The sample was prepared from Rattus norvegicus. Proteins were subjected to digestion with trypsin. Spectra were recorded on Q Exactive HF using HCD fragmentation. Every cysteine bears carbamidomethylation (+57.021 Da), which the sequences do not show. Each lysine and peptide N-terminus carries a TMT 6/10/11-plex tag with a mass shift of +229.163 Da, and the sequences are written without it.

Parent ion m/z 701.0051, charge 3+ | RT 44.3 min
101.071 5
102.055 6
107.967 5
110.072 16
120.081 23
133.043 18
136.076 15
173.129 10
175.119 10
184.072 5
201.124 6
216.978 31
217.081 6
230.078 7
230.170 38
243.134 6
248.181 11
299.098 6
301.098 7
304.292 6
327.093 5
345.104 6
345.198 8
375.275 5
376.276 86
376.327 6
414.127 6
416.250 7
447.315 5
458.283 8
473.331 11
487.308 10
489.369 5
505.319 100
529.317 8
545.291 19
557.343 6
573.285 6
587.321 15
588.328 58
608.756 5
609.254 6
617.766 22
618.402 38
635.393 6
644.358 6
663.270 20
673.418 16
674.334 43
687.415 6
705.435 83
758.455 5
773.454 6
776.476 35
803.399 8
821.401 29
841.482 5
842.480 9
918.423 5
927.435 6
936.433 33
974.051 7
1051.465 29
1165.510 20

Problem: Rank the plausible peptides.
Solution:
#1 WEEFDDNCASLEK [99%]

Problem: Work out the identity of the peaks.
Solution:
mz,ion
102.055,imm E
120.081,imm F
133.043,imm C(cam)
173.129,int. SL-CO
201.124,int. SL
230.078,int. DN
230.170,whole tag
243.134,int. LE
345.104,int. DDN
376.276,y1
416.250,b1
487.308,y2-H2O
505.319,y2
545.291,b2
618.402,y3
674.334,b3
687.415,y4-H2O
705.435,y4
758.455,y5-H2O
776.476,y5
803.399,b4-H2O
821.401,b4
918.423,b5-H2O
936.433,b5
1051.465,b6
1165.510,b7

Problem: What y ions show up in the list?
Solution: y1, y2, y3, y4 and y5.

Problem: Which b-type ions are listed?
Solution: b1, b2, b3, b4, b5, b6 and b7.